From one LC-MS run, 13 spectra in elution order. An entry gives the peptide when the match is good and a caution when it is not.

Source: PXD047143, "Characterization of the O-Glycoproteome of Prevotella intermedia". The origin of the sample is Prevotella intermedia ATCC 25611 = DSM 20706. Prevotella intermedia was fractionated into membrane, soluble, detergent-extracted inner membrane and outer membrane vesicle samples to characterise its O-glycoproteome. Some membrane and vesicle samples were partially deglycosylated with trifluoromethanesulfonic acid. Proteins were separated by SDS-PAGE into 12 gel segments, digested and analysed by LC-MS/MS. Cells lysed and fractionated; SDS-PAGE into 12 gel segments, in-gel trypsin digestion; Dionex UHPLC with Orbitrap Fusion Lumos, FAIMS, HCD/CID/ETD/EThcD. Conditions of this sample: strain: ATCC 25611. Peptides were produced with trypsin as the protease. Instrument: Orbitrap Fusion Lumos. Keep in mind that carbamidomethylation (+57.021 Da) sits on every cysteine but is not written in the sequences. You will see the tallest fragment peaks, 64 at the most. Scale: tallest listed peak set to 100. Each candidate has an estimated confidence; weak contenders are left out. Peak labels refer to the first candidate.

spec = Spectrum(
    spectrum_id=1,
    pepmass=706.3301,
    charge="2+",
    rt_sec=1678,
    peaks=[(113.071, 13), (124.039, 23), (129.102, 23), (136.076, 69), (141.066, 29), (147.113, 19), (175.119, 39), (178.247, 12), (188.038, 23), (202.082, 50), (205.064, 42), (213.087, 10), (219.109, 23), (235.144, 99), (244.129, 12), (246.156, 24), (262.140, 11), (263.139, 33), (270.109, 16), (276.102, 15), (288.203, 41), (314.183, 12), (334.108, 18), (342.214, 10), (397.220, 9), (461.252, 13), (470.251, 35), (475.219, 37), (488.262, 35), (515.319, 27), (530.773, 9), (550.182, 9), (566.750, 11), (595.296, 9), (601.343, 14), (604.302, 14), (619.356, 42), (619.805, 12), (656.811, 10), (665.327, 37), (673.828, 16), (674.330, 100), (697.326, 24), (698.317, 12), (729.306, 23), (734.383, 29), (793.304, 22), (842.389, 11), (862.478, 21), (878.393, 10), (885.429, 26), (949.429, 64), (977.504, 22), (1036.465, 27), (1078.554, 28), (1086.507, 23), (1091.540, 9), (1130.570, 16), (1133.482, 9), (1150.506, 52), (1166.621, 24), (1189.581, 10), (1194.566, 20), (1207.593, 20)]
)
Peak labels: 175.119 [y1+], 288.203 [y2+], 619.356 [y4+], 734.383 [y5+], 862.478 [y6+], 977.504 [y7+], 1078.554 [y8+], 1207.593 [y9+], 604.302 [y9++], 205.064 [b2+], 334.108 [b3+], 550.182 [b5+], 793.304 [b7+], 488.262 [y3-H2O+], 601.343 [y4-H2O+], 530.773 [y8-H2O++], 1189.581 [y9-H2O+], 595.296 [y9-H2O++], 141.066 [b2-CH4SO+], 270.109 [b3-CH4SO+], 729.306 [b7-CH4SO+], 842.389 [b8-CH4SO+], 674.330 [p-CH4SO++], 697.326 [p-H2O++]
Top candidate: GM(+15.99)ETDKDIW(+31.99)IR (confidence 0.90)

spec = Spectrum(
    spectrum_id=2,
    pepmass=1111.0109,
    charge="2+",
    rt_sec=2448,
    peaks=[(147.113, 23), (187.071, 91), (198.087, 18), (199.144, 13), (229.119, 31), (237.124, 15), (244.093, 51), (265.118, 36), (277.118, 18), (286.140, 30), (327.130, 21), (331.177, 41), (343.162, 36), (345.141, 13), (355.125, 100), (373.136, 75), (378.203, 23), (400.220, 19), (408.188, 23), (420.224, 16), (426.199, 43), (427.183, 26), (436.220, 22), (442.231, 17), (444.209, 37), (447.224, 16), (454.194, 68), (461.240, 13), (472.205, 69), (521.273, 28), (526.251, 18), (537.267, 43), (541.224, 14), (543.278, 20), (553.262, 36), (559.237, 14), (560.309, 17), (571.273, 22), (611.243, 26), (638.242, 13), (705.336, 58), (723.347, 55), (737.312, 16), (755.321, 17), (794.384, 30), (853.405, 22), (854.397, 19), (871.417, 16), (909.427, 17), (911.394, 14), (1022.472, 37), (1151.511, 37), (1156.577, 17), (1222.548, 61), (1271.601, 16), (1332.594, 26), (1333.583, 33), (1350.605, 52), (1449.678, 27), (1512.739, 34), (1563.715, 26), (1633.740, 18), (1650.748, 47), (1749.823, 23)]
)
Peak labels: 147.113 [y1+], 436.220 [y3+], 537.267 [y4+], 723.347 [y5+], 794.384 [y6+], 1022.472 [y8+], 1151.511 [y9+], 1222.548 [y10+], 1350.605 [y11+], 1449.678 [y12+], 1563.715 [y13+], 1650.748 [y14+], 1749.823 [y15+], 187.071 [b2+], 244.093 [b3+], 373.136 [b4+], 472.205 [b5+], 571.273 [b6+], 871.417 [b9+], 331.177 [y2-H2O+], 705.336 [y5-H2O+], 1332.594 [y11-H2O+], 1333.583 [y11-NH3+], 1633.740 [y14-NH3+], 355.125 [b4-H2O+], 454.194 [b5-H2O+], 553.262 [b6-H2O+], 755.321 [b8-NH3+], 853.405 [b9-H2O+], 854.397 [b9-NH3+], 345.141 [a4+], 444.209 [a5+], 543.278 [a6+], 199.144 [int VV], 229.119 [int EV], 286.140 [int GEV], 343.162 [int GGEV], 400.220 [int VVSN]
Top candidate: EGGEVVSNVQAENNAWTSW(+15.99)K (confidence 0.65); EGGEVVSNVQAENNAW(+15.99)TSWK (confidence 0.10)
Too few site-determining ions to place the modification firmly.

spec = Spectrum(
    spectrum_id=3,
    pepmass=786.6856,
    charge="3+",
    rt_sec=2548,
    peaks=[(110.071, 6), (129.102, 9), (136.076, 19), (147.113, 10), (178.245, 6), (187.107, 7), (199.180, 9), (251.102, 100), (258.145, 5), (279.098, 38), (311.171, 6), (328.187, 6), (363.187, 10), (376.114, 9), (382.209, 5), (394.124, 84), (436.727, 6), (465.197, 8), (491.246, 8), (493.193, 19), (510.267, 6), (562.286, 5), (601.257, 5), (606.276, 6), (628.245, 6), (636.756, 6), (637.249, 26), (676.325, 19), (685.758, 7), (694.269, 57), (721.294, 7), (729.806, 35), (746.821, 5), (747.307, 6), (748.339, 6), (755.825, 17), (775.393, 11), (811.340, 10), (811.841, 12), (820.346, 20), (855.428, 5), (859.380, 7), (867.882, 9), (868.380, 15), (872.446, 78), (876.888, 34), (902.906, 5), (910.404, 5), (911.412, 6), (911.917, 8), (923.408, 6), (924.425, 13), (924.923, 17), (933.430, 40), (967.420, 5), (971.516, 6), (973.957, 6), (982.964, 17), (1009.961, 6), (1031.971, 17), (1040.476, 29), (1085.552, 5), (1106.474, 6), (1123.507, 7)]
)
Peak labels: 147.113 [y1+], 363.187 [y3+], 491.246 [y4+], 562.286 [y5+], 676.325 [y6+], 775.393 [y7+], 872.446 [y8+], 436.727 [y8++], 971.516 [y9+], 1085.552 [y10+], 820.346 [y15++], 876.888 [y16++], 933.430 [y17++], 982.964 [y18++], 1040.476 [y19++], 748.339 [y20+++], 279.098 [b2+], 394.124 [b3+], 493.193 [b4+], 606.276 [b5+], 129.102 [y1-H2O+], 258.145 [y2-H2O+], 811.340 [y15-H2O++], 811.841 [y15-NH3++], 867.882 [y16-H2O++], 868.380 [y16-NH3++], 924.425 [y17-H2O++], 924.923 [y17-NH3++], 973.957 [y18-H2O++], 1031.971 [y19-NH3++], 376.114 [b3-H2O+], 251.102 [a2+], 465.197 [a4+], 311.171 [int NVP], 328.187 [int DVL], 382.209 [int PVNA], 510.267 [int PVNAQ], 136.076 [imm(Y)]
Top candidate: DYDVLIEGNTDNVPVNAQSEK plus a calcium ion in place of two protons (+37.947 Da), site not determined (confidence 0.90)

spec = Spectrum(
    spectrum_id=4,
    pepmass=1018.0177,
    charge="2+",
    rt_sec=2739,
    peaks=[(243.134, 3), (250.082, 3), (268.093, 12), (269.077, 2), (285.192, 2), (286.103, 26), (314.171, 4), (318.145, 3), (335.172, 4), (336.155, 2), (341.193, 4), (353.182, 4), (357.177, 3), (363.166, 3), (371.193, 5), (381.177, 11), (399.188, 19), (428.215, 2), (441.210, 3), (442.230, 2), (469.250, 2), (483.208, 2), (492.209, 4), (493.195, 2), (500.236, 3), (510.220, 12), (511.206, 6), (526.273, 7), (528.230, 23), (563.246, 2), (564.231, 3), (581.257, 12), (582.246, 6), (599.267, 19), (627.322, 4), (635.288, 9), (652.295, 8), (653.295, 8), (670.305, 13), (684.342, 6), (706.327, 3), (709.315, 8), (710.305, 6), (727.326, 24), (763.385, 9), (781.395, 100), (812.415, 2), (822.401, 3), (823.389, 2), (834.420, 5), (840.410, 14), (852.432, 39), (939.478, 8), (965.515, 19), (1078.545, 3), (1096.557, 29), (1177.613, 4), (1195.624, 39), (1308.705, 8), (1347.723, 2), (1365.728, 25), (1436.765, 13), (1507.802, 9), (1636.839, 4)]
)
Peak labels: 341.193 [y3+], 469.250 [y4+], 526.273 [y5+], 627.322 [y6+], 684.342 [y7+], 781.395 [y8+], 852.432 [y9+], 965.515 [y10+], 1096.557 [y11+], 1195.624 [y12+], 1308.705 [y13+], 1365.728 [y14+], 1436.765 [y15+], 1507.802 [y16+], 1636.839 [y17+], 286.103 [b2+], 399.188 [b3+], 528.230 [b4+], 599.267 [b5+], 670.305 [b6+], 727.326 [b7+], 840.410 [b8+], 939.478 [b9+], 763.385 [y8-H2O+], 834.420 [y9-H2O+], 1078.545 [y11-H2O+], 1177.613 [y12-H2O+], 1347.723 [y14-H2O+], 268.093 [b2-H2O+], 269.077 [b2-NH3+], 381.177 [b3-H2O+], 510.220 [b4-H2O+], 511.206 [b4-NH3+], 581.257 [b5-H2O+], 582.246 [b5-NH3+], 652.295 [b6-H2O+], 709.315 [b7-H2O+], 710.305 [b7-NH3+], 822.401 [b8-H2O+], 823.389 [b8-NH3+], 371.193 [a3+], 500.236 [a4+], 812.415 [a8+], 243.134 [int LE], 314.171 [int LEA], 357.177 [int NLE], 428.215 [int NLEA], 441.210 [int PGTGQ]
Top candidate: (+42.01)-ENLEAAGIVMLAPGTGQGHK (confidence 0.70)

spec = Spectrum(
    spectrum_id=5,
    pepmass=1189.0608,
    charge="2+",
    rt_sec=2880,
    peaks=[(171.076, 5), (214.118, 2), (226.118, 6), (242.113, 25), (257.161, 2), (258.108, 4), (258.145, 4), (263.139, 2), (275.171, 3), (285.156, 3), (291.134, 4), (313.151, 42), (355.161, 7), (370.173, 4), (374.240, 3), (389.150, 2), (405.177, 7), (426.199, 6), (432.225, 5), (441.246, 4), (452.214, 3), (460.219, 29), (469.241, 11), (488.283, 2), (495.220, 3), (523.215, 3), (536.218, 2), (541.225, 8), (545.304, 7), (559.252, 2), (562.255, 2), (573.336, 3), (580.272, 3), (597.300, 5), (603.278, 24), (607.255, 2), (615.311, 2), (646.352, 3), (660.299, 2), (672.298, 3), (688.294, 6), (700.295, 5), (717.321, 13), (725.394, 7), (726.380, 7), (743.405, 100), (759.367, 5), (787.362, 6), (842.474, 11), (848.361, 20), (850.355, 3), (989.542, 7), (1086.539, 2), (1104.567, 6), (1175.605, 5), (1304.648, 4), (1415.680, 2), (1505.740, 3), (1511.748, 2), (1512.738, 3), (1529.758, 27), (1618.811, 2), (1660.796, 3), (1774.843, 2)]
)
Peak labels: 275.171 [y2+], 374.240 [y3+], 488.283 [y4+], 545.304 [y5+], 646.352 [y6+], 743.405 [y7+], 842.474 [y8+], 989.542 [y9+], 1104.567 [y10+], 1175.605 [y11+], 1304.648 [y12+], 1529.758 [y14+], 1660.796 [y15+], 1774.843 [y16+], 226.118 [b3+], 603.278 [b6+], 717.321 [b7+], 848.361 [b8+], 257.161 [y2-H2O+], 258.145 [y2-NH3+], 725.394 [y7-H2O+], 726.380 [y7-NH3+], 1415.680 [y13-NH3+], 1511.748 [y14-H2O+], 1512.738 [y14-NH3+], 700.295 [b7-NH3+], 214.118 [int NV], 258.108 [int QE], 355.161 [int PQE], 370.173 [int PTGN], 426.199 [int PQEA], 469.241 [int PTGNV], 541.225 [int PQEAD], 597.300 [int PTGNVQ], 688.294 [int PQEADF]
Top candidate: S(-18.01)GVTFENMPQEADFVPTGNVQK (confidence 0.70); SGVT(-18.01)FENMPQEADFVPTGNVQK (confidence 0.10); SGVTFE(-18.01)NMPQEADFVPTGNVQK (confidence 0.05)
Too few site-determining ions to place the modification firmly.

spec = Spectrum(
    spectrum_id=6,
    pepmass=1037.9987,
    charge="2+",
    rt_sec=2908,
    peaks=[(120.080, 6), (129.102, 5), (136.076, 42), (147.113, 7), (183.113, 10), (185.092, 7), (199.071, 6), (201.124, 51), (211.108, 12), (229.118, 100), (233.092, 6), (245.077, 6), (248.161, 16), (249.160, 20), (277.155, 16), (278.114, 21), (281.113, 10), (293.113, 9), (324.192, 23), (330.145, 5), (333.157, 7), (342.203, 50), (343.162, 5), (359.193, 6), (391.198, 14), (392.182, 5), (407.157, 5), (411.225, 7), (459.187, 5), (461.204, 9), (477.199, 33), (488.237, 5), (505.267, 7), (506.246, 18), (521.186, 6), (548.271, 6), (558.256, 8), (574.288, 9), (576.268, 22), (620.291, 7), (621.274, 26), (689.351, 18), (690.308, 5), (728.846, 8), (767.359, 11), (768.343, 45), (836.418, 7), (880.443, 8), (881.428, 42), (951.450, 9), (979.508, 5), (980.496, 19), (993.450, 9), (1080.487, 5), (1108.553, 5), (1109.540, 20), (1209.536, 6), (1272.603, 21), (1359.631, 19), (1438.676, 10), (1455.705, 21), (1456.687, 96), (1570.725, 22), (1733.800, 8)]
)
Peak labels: 147.113 [y1+], 248.161 [y2+], 506.246 [y4+], 621.274 [y5+], 768.343 [y6+], 881.428 [y7+], 980.496 [y8+], 1109.540 [y9+], 1272.603 [y10+], 1359.631 [y11+], 1456.687 [y12+], 728.846 [y12++], 1570.725 [y13+], 1733.800 [y14+], 229.118 [b2+], 342.203 [b3+], 505.267 [b4+], 129.102 [y1-H2O+], 359.193 [y3-H2O+], 488.237 [y4-H2O+], 1438.676 [y12-H2O+], 211.108 [b2-H2O+], 324.192 [b3-H2O+], 201.124 [a2+], 185.092 [int PS], 245.077 [int N(+0.98)E], 249.160 [int LY-CO], 277.155 [int LY], 278.114 [int YN], 293.113 [int YE], 391.198 [int LYN], 392.182 [int YEV], 477.199 [int PSYE], 521.186 [int FN(+0.98)EE], 576.268 [int PSYEV], 689.351 [int PSYEVL], 120.080 [imm(F)], 136.076 [imm(Y)]
Top candidate: EVLYNPSYEVLFN(+0.98)EETK (confidence 0.99)

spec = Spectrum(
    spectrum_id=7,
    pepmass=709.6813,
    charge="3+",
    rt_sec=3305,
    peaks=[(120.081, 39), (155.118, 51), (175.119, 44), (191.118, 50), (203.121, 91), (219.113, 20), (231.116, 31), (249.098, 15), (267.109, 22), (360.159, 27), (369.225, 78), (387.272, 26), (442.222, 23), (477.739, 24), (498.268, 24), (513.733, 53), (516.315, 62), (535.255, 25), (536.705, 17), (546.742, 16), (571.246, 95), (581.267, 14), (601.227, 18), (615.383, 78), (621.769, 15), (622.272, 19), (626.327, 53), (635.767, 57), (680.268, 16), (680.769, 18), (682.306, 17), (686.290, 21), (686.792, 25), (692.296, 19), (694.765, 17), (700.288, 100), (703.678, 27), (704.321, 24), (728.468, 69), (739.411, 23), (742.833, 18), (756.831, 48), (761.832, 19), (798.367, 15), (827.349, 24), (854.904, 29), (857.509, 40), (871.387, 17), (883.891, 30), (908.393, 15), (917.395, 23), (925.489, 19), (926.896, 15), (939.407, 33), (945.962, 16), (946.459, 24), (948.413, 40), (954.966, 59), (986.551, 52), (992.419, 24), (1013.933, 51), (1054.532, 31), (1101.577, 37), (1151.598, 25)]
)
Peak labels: 175.119 [y1+], 387.272 [y3+], 516.315 [y4+], 615.383 [y5+], 728.468 [y6+], 857.509 [y7+], 986.551 [y8+], 1101.577 [y9+], 798.367 [y13++], 854.904 [y14++], 954.966 [y16++], 219.113 [b2+], 945.962 [y16-H2O++], 946.459 [y16-NH3++], 191.118 [a2+], 703.678 [p-H2O+++], 120.081 [imm(F)]
Top candidate: AFSILNQVDDEELVEVIR + a calcium ion in place of two protons (+37.947 Da) (site open) (confidence 0.90)

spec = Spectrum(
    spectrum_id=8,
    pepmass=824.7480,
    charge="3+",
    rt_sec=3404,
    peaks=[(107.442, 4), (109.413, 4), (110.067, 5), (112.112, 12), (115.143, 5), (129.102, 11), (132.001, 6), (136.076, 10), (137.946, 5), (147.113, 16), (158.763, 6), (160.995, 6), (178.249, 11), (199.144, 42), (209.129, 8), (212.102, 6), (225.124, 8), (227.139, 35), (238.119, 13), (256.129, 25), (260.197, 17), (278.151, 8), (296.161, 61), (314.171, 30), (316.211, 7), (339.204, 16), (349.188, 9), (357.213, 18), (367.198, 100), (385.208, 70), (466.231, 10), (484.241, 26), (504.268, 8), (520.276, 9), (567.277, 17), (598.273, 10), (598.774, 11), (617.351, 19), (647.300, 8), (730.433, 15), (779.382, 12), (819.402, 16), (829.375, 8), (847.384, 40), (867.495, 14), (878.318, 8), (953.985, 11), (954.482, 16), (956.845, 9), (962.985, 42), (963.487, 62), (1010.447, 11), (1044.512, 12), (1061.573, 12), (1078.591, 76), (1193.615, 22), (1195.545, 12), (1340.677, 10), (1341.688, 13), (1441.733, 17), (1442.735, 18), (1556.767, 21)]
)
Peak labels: 147.113 [y1+], 260.197 [y2+], 504.268 [y4+], 617.351 [y5+], 730.433 [y6+], 867.495 [y7+], 1078.591 [y9+], 1193.615 [y10+], 1340.677 [y11+], 1441.733 [y12+], 1556.767 [y13+], 962.985 [y17++], 1044.512 [y18++], 227.139 [b2+], 314.171 [b3+], 385.208 [b4+], 129.102 [y1-H2O+], 1061.573 [y9-NH3+], 953.985 [y17-H2O++], 954.482 [y17-NH3++], 209.129 [b2-H2O+], 296.161 [b3-H2O+], 367.198 [b4-H2O+], 112.112 [a1+], 199.144 [a2+], 357.213 [a4+], 212.102 [int PN], 238.119 [int PGT-H2O], 256.129 [int PGT], 484.241 [int PGTLD], 136.076 [imm(Y)], 963.487 [y17++ isotope], 1341.688 [y11+ isotope], 1442.735 [y12+ isotope]
Top candidate: (+26.02)-ISSAYPGTLDTFDPNHILDEIK (confidence 0.90)

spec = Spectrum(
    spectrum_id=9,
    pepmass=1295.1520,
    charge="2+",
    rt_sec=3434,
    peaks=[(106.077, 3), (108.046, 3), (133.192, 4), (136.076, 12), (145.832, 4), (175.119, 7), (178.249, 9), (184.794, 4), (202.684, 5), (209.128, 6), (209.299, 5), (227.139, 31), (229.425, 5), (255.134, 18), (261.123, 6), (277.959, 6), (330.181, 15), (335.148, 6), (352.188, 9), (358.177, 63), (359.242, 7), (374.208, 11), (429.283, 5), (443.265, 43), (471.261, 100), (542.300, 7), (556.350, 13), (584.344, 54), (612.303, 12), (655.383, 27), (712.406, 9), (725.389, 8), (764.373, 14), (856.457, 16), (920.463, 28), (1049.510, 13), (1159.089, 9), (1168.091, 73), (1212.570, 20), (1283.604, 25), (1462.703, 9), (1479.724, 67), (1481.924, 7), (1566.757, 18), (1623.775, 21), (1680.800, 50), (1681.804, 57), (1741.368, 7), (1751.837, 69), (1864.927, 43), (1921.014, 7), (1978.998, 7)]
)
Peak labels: 175.119 [y1+], 335.148 [y2+], 764.373 [y6+], 920.463 [y8+], 1049.510 [y9+], 1212.570 [y10+], 1283.604 [y11+], 1479.724 [y13+], 1566.757 [y14+], 1623.775 [y15+], 1680.800 [y16+], 1751.837 [y17+], 1864.927 [y18+], 1168.091 [y22++], 255.134 [b2+], 352.188 [b3+], 612.303 [b5+], 725.389 [b6+], 1462.703 [y13-NH3+], 1159.089 [y22-H2O++], 227.139 [a2+], 261.123 [int PY], 358.177 [int PPY], 374.208 [int PYI], 471.261 [int IPPY], 584.344 [int PPYII], 655.383 [int PPYIIA], 136.076 [imm(Y)], 1681.804 [y16+ isotope]
Top candidate: (+26.02)-DIPPYIIAGGSPVAYEGVNTTICR (confidence 0.45)

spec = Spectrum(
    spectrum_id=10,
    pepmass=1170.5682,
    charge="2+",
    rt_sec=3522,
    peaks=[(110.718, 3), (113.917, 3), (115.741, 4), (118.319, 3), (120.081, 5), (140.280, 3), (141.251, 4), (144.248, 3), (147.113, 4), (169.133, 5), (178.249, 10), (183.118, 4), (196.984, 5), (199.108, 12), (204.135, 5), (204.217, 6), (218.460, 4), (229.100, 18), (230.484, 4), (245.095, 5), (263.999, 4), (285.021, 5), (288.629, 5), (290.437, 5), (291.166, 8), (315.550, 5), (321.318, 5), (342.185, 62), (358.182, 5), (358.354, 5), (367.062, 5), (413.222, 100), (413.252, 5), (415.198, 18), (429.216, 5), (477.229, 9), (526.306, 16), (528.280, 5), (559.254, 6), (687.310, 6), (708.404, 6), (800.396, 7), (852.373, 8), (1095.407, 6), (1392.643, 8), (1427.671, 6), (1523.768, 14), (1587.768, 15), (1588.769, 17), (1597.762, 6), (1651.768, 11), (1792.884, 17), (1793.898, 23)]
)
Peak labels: 147.113 [y1+], 204.135 [y2+], 291.166 [y3+], 477.229 [y5+], 852.373 [y8+], 245.095 [b2+], 358.182 [b3+], 429.216 [b4+]
Top candidate: (+42.01)-MALALYPVSMQQIM(+15.99)DIADSGK (confidence 0.35)

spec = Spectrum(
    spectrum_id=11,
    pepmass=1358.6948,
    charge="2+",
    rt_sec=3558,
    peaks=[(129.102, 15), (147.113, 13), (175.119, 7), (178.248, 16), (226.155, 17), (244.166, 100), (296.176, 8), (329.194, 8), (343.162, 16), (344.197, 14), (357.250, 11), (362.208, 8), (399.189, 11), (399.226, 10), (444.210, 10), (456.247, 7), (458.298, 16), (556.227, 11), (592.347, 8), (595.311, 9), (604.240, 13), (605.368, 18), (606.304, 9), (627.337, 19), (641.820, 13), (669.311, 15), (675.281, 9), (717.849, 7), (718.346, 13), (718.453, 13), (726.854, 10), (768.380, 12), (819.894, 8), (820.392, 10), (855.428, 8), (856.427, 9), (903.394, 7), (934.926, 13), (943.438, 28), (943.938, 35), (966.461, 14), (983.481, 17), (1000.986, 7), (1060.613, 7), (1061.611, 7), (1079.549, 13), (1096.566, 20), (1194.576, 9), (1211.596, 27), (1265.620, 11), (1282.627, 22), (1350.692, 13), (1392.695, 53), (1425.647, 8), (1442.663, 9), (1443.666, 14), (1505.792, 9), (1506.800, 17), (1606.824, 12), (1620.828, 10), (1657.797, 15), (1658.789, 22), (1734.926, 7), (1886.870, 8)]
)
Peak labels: 147.113 [y1+], 244.166 [y2+], 357.250 [y3+], 458.298 [y4+], 605.368 [y5+], 718.453 [y6+], 1060.613 [y9+], 1620.828 [y14+], 399.226 [b3+], 627.337 [b5+], 855.428 [b7+], 983.481 [b8+], 1096.566 [b9+], 1211.596 [b10+], 1282.627 [b11+], 641.820 [b11++], 1442.663 [b12+], 943.438 [b16++], 129.102 [y1-H2O+], 226.155 [y2-H2O+], 966.461 [b8-NH3+], 1079.549 [b9-NH3+], 1194.576 [b10-NH3+], 1425.647 [b12-NH3+], 819.894 [b14-H2O++], 820.392 [b14-NH3++], 934.926 [b16-NH3++], 343.162 [int LDN], 344.197 [int LFT-H2O], 362.208 [int LFT], 444.210 [int TIND], 456.247 [int INDI], 943.938 [b16++ isotope], 1061.611 [y9+ isotope], 1443.666 [b12+ isotope]
Top candidate: (+42.01)-KLDLDNNQLDACTINDILFTIPK (confidence 0.50)

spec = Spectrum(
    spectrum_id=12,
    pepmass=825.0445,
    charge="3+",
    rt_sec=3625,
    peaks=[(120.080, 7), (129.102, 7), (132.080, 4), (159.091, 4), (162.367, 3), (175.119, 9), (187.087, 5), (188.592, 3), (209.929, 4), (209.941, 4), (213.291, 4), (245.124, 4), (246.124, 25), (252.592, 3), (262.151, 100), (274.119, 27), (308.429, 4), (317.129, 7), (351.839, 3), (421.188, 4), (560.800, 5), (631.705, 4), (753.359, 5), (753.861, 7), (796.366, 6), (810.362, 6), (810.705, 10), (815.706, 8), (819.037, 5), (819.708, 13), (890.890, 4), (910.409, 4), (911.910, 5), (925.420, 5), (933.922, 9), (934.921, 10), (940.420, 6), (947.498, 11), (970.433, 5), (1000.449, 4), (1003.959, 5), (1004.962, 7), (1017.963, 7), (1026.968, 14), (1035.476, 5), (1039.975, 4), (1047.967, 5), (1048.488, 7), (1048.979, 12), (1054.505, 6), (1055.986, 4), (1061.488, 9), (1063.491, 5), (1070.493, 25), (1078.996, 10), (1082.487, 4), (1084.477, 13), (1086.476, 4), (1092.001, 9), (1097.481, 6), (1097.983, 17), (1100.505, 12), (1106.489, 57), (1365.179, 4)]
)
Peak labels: nothing assigned
Top candidate: not identified

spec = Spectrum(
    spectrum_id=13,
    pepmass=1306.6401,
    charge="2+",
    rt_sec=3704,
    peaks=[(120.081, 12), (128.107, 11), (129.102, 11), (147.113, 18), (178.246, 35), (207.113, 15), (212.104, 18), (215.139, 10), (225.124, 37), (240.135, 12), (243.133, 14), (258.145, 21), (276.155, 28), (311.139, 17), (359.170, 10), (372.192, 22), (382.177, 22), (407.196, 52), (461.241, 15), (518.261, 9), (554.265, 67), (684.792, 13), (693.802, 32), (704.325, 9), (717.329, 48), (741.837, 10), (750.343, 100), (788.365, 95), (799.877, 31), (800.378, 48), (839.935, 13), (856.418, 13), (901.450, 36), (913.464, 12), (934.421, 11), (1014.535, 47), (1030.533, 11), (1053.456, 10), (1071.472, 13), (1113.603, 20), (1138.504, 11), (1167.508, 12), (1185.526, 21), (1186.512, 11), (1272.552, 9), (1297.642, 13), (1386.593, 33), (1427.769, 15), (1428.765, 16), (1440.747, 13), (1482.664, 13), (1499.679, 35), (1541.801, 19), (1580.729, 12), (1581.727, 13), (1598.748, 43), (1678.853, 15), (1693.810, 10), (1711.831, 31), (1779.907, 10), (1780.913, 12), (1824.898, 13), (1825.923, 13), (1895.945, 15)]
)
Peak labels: nothing assigned
Top candidate: no peptide assigned